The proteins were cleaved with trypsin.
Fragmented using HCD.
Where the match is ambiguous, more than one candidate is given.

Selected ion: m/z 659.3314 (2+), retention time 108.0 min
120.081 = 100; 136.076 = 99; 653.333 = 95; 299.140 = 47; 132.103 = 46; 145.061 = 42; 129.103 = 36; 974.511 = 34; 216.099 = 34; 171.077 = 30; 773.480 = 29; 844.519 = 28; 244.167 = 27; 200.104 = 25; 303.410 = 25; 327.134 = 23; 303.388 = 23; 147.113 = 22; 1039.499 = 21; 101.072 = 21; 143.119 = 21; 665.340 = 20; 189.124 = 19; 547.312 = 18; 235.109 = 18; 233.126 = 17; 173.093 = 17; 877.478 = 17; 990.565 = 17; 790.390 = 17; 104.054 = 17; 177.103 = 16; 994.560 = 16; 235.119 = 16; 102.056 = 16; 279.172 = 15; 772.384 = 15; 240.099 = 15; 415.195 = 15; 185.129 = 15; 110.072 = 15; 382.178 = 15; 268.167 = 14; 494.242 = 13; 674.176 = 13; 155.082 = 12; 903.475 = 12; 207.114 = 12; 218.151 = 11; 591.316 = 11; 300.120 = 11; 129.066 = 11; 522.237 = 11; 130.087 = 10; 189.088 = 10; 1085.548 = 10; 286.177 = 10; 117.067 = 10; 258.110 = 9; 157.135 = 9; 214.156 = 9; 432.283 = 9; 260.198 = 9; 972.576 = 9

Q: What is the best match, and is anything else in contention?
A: SGAQAIHPGYGFL
Confidence in the match: 90%

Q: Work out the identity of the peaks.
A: {"imm. F": 120.081, "imm. Y": 136.076, "y6": 653.333, "y1": 132.103, "b2": 145.061, "y9": 974.511, "b3": 216.099, "int AQ": 200.104, "b4-NH3": 327.134, "b11": 1039.499, "imm. Q": 101.072, "b7": 665.340, "y7": 790.390, "int HP": 235.119, "y2": 279.172, "b5": 415.195, "int AI": 185.129, "imm. H": 110.072, "int PG": 155.082, "y8": 903.475, "int GA": 129.066, "int PGYGF": 522.237, "y10-NH3": 1085.548, "a2": 117.067, "int AI-CO": 157.135}

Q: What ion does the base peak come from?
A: The signal at m/z 120.081 corresponds to imm. F, namely the immonium ion of phenylalanine.